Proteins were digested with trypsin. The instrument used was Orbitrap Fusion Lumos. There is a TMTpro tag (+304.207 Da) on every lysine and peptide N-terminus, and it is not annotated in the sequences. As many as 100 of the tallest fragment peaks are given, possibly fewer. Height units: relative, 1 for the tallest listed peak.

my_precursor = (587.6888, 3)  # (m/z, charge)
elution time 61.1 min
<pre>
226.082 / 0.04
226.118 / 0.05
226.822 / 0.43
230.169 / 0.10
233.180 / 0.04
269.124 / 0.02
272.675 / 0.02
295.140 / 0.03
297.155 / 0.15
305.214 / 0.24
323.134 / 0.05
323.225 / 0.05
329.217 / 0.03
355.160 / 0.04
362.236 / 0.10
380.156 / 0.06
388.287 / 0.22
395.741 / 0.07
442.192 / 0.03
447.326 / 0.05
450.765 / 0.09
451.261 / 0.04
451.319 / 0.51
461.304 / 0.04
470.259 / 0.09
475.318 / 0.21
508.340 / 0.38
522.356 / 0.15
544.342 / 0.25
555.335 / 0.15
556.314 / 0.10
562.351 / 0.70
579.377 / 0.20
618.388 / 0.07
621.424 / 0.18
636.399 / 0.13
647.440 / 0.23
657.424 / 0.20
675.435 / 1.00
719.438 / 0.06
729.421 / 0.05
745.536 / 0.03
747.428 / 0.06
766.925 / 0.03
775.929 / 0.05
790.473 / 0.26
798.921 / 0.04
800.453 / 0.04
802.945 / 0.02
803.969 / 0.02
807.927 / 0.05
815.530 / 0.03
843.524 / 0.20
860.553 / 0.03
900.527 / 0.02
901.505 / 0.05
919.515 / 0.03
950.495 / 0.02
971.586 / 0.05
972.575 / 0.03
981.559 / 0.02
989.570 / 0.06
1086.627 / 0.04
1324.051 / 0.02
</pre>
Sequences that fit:
1) GISLPAQAT[-18.0106]GGAK (highly likely)
Modifications: dehydration on T9; Formula: C66[13C]14H135N17[15N]4O22; Precursor mass error: +0.2 ppm; Intensity explained: 65%; Backbone bonds with an ion: 12 of 12; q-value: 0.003; From protein: Acyl-coenzyme A dehydrogenase (Bd2174, Q6ML47); Taxon: Bdellovibrio bacteriovorus; Neutral mass: 1760.045 Da; Stretches of unproven order: none
Peak annotations:
mz,ion
269.124,internal AT[-18.0106]GG
297.155,internal PAQ
305.214,tag ion
362.236,b1
395.741,y6(2+)
447.326,a2
450.765,y7-H2O(2+)
451.319,y1
475.318,b2
522.356,y2
544.342,b3-H2O
562.351,b3
579.377,y3
618.388,y4-H2O
636.399,y4
647.440,a4
657.424,b4-H2O
675.435,b4
719.438,y5
790.473,y6
815.530,a6
843.524,b6
900.527,y7-H2O
901.505,y7-NH3
971.586,b7
989.570,y8
1086.627,y9